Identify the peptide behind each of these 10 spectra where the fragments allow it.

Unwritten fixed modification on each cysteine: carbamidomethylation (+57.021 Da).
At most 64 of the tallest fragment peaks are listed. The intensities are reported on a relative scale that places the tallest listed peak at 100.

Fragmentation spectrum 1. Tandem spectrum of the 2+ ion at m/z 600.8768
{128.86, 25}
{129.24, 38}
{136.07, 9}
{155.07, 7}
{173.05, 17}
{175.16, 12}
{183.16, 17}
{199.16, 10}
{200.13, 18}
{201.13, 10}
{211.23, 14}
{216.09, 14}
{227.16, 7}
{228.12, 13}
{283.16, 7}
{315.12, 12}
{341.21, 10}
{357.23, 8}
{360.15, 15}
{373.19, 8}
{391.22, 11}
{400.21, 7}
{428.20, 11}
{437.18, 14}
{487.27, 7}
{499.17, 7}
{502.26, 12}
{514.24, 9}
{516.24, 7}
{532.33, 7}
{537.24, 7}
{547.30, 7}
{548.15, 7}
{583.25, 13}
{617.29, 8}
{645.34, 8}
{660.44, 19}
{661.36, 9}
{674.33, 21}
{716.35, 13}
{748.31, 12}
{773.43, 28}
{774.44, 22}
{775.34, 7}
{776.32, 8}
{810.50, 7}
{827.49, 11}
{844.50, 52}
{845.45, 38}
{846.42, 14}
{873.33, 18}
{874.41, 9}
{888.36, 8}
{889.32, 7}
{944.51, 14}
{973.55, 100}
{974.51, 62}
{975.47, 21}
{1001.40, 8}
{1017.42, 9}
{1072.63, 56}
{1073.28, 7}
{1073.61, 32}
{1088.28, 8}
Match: KVEAIIRPFK 99%
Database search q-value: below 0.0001
Organism: Trichodesmium erythraeum
Fragment matches:
mz,ion
391.22,y3
547.30,y4
660.44,y5
773.43,y6
844.50,y7
973.55,y8
487.27,y8 2+
1072.63,y9
228.12,b2
357.23,b3
428.20,b4
810.50,b7
373.19,y3-H2O
827.49,y7-NH3
211.23,b2-NH3
200.13,a2
400.21,a4
661.36,y5 iso1
974.51,y8 iso1

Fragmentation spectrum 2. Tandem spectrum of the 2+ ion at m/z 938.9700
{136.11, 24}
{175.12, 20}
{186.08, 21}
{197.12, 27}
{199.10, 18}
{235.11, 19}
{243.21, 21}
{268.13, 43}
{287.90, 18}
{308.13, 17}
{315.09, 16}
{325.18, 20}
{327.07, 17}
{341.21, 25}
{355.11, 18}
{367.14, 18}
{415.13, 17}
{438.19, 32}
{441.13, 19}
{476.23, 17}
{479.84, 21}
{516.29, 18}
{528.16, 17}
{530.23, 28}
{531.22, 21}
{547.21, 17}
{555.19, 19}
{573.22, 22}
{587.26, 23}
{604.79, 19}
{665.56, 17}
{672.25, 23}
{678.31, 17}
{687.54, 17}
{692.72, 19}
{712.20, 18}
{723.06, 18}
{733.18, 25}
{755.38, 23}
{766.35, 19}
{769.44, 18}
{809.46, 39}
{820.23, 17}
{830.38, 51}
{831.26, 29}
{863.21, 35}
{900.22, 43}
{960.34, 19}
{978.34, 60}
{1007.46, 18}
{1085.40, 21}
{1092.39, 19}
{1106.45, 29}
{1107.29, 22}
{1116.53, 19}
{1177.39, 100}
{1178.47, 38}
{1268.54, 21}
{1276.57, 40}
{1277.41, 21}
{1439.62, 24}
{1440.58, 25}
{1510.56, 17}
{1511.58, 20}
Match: GLPVAYVAFEGEQHGFR 99%
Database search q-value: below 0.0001
Organism: Trichodesmium erythraeum
Fragment matches:
mz,ion
175.12,y1
516.29,y4
830.38,y7
1106.45,y9
1177.39,y10
1276.57,y11
1439.62,y12
1510.56,y13
268.13,b3
367.14,b4
438.19,b5
573.22,a6
136.11,Imm-Y
831.26,y7 iso1
1107.29,y9 iso1
1178.47,y10 iso1
1277.41,y11 iso1
1440.58,y12 iso1

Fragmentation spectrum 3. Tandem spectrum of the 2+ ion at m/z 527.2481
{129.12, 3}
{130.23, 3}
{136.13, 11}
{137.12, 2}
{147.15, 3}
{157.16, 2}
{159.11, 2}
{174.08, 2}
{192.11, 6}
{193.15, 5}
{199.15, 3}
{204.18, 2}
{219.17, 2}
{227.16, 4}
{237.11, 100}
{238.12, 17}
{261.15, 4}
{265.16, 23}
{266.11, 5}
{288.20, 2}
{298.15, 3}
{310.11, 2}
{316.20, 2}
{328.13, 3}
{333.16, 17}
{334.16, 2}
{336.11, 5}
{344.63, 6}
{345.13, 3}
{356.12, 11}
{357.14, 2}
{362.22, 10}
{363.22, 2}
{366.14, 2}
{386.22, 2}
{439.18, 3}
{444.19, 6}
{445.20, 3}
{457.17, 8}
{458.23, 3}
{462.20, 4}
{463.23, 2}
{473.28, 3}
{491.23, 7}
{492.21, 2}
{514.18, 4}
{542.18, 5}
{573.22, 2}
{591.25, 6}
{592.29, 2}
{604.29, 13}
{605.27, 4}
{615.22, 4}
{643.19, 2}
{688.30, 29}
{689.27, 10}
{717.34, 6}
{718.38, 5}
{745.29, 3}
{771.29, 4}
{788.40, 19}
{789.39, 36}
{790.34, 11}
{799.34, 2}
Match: TYTPEEWK 99%
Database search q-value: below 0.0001
Organism: Trichodesmium erythraeum
Fragment matches:
mz,ion
147.15,y1
333.16,y2
462.20,y3
591.25,y4
688.30,y5
344.63,y5 2+
789.39,y6
265.16,b2
366.14,b3
129.12,y1-H2O
316.20,y2-NH3
444.19,y3-H2O
573.22,y4-H2O
771.29,y6-H2O
237.11,a2
136.13,Imm-Y
159.11,Imm-W
689.27,y5 iso1
790.34,y6 iso1

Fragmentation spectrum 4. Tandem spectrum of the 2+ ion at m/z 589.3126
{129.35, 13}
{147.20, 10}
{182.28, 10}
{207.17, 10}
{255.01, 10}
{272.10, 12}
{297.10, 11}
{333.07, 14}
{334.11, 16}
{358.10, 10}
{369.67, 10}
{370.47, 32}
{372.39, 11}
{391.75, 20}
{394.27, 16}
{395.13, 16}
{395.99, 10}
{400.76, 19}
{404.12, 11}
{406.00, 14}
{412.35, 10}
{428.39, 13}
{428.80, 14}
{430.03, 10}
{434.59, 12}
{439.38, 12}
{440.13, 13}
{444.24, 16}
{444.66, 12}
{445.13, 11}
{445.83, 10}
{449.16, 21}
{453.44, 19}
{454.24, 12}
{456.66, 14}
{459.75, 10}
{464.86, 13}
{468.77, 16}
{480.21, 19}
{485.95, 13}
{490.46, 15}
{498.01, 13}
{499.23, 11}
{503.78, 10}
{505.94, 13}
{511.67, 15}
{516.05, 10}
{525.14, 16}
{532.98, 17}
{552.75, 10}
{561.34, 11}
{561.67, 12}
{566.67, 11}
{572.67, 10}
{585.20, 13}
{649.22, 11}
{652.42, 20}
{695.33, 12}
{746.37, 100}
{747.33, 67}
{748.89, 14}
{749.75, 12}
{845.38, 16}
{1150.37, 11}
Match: GSTSVGQATLTR 90%
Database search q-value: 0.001
Organism: Trichodesmium erythraeum
Fragment matches:
mz,ion
561.34,y5
746.37,y7
845.38,y8
333.07,b4
404.12,a5

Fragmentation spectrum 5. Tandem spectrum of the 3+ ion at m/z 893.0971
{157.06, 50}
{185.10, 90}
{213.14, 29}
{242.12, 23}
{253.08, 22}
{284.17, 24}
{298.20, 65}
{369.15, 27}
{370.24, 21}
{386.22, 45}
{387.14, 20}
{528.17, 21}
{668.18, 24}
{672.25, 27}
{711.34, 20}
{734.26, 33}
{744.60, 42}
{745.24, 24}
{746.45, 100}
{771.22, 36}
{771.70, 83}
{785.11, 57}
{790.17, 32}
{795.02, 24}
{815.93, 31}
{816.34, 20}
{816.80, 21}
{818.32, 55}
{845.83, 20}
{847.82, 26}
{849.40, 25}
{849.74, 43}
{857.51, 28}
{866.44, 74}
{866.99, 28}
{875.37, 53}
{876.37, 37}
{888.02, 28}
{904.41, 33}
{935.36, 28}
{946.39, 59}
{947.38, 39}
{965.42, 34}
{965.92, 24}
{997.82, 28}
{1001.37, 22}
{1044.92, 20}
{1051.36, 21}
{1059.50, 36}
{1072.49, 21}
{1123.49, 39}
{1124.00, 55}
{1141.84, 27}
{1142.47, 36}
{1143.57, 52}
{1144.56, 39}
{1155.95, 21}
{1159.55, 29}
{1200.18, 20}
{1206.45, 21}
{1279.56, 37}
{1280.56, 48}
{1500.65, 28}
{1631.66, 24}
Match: IALAGTSAGAAVMGYHM[Oxidation]IAGGGSGSSPNR 80%; IALAGTSAGAAVM[Oxidation]GYHMIAGGGSGSSPNR 10%
Organism: Trichodesmium erythraeum
Fragment matches (first sequence):
mz,ion
386.22,y3
818.32,y9
875.37,y10
946.39,y11
1059.50,y12
1206.45,y13
672.25,y14 2+
847.82,y17 2+
185.10,b2
298.20,b3
668.18,b15 2+
857.51,b18-H2O 2+
157.06,y1-H2O or a2
369.15,b4 or y3-NH3
866.44,b18 2+ or b11-H2O
876.37,y10 iso1
947.38,y11 iso1

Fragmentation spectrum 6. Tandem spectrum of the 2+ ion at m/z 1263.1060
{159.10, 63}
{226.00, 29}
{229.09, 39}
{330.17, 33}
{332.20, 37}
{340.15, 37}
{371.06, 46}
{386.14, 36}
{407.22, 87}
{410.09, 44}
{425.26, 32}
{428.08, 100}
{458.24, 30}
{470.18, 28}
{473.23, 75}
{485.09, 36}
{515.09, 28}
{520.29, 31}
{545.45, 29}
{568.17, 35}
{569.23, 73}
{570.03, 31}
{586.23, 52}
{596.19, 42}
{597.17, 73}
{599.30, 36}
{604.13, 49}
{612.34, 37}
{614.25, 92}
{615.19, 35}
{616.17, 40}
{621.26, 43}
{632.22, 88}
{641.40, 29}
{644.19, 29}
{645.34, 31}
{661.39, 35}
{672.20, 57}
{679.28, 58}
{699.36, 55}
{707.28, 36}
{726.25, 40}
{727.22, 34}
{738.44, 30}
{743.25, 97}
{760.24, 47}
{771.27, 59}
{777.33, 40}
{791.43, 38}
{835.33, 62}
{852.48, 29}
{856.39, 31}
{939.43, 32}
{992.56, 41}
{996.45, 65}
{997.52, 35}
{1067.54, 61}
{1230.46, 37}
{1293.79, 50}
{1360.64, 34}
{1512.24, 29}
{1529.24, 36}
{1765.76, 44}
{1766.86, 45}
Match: EDSNWQPMEDLLAGSNAFLFLK 99%
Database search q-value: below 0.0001
Organism: Trichodesmium erythraeum
Fragment matches:
mz,ion
407.22,y3
520.29,y4
738.44,y6
852.48,y7
939.43,y8
996.45,y9
1067.54,y10
1293.79,y12
1765.76,y16
332.20,b3
632.22,b5
760.24,b6
428.08,b4-H2O
614.25,b5-H2O
743.25,b6-NH3
159.10,Imm-W
615.19,b5-H2O iso1
997.52,y9 iso1
1766.86,y16 iso1

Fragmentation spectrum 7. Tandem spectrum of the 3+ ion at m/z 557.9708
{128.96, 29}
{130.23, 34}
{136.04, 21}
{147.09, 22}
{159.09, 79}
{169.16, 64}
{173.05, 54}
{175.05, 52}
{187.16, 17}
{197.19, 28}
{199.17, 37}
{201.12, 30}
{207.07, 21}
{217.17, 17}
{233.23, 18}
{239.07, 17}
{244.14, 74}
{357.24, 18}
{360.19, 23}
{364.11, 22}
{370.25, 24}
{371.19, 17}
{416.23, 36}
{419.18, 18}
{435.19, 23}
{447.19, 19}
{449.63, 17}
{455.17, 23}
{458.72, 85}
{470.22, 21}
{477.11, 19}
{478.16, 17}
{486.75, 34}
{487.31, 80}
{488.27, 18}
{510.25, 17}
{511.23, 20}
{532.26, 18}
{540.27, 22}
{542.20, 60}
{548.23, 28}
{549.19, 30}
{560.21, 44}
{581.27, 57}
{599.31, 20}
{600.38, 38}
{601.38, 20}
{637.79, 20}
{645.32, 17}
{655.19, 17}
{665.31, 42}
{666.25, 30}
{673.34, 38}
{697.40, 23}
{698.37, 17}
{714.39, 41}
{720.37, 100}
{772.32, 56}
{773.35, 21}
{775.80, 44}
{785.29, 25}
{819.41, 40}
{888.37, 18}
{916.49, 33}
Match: LTHSFADWNLALKR 90%
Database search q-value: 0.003
Organism: Trichodesmium erythraeum
Fragment matches:
mz,ion
175.05,y1
416.23,y3
487.31,y4
244.14,y4 2+
600.38,y5
714.39,y6
486.75,y12 3+
772.32,b7
470.22,y4-NH3
697.40,y6-NH3
187.16,a2
159.09,Imm-W
488.27,y4 iso1
773.35,b7 iso1

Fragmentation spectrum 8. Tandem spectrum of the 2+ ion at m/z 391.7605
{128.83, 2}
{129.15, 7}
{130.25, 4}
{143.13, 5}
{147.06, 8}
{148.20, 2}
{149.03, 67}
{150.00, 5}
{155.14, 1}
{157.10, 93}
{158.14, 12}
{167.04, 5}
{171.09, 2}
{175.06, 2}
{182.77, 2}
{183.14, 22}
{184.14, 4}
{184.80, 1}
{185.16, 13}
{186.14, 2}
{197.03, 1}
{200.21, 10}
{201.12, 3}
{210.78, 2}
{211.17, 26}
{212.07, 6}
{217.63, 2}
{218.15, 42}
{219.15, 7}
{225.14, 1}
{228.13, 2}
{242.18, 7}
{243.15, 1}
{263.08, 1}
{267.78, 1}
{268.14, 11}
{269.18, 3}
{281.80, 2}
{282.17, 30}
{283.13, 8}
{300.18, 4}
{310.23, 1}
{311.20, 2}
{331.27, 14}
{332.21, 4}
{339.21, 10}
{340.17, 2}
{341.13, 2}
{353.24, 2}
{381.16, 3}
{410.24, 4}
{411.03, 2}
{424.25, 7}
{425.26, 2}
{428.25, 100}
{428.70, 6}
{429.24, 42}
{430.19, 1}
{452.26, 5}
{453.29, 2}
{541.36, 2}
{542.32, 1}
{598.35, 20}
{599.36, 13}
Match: AIGIPLAK 99%
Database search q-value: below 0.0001
Organism: Trichodesmium erythraeum
Fragment matches:
mz,ion
147.06,y1
218.15,y2
331.27,y3
428.25,y4
598.35,y6
185.16,b2
242.18,b3
452.26,b5
129.15,y1-H2O
200.21,y2-H2O
410.24,y4-H2O
167.04,b2-H2O
157.10,a2
424.25,a5

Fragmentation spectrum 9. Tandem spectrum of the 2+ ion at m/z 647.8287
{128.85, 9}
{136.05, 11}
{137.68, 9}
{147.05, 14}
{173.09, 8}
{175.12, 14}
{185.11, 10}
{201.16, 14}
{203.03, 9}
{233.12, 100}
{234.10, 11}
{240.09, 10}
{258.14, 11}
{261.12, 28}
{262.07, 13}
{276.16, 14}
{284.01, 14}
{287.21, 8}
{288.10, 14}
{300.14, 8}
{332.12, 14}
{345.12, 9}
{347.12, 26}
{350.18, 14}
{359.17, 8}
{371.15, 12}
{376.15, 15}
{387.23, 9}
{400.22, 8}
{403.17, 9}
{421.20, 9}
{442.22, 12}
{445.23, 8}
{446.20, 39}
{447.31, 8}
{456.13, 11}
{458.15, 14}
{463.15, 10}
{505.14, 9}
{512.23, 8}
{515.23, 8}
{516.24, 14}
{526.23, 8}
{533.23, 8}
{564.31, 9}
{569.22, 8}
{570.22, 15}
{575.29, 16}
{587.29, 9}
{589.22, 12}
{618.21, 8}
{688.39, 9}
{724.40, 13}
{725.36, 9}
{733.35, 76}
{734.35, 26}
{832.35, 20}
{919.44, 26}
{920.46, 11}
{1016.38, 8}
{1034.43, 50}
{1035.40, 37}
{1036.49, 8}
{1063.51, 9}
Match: LFDSVSAEVAEK 99%
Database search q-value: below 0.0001
Organism: Trichodesmium erythraeum
Fragment matches:
mz,ion
147.05,y1
276.16,y2
347.12,y3
446.20,y4
575.29,y5
733.35,y7
832.35,y8
919.44,y9
1034.43,y10
261.12,b2
376.15,b3
463.15,b4
258.14,y2-H2O
1016.38,y10-H2O
359.17,b3-NH3
445.23,b4-H2O
233.12,a2
447.31,y4 iso1
734.35,y7 iso1
920.46,y9 iso1
1035.40,y10 iso1

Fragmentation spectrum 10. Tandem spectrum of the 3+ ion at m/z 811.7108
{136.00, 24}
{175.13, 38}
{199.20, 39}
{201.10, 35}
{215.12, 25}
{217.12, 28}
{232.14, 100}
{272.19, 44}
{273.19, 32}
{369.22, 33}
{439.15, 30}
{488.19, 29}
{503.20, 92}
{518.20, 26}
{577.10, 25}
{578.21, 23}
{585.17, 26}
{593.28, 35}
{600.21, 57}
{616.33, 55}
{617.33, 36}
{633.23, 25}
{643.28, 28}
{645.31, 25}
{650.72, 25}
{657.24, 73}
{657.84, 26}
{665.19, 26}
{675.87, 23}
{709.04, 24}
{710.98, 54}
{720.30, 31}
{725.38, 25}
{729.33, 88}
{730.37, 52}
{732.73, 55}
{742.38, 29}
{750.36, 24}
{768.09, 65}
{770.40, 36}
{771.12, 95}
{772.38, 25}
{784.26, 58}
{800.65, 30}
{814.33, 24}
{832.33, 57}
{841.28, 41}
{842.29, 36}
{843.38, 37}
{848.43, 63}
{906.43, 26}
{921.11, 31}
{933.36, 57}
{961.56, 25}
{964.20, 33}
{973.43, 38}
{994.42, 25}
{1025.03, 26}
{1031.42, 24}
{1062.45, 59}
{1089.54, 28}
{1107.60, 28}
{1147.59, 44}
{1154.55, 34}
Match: HGDEAM[Oxidation]IAENNFDMIILGVDGR 99%
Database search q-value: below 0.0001
Organism: Trichodesmium erythraeum
Fragment matches:
mz,ion
175.13,y1
232.14,y2
503.20,y5
616.33,y6
729.33,y7
973.43,y9
732.73,y13 2+
832.33,y15 2+
1062.45,y19 2+
439.15,b4
657.24,b6
770.40,b7
841.28,b8
600.21,b11 2+
994.42,b18 2+
215.12,y2-NH3
730.37,y7 iso1

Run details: The sample was obtained from Trichodesmium erythraeum IMS101. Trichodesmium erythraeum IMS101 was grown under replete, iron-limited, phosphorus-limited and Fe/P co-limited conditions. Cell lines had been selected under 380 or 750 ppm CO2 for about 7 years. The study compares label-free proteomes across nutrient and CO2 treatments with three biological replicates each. Sample conditions: strain: IMS101. Proteins were cut into peptides with trypsin. The data come from Orbitrap Fusion. Fragments were measured at unit resolution, so match them within 0.5 m/z.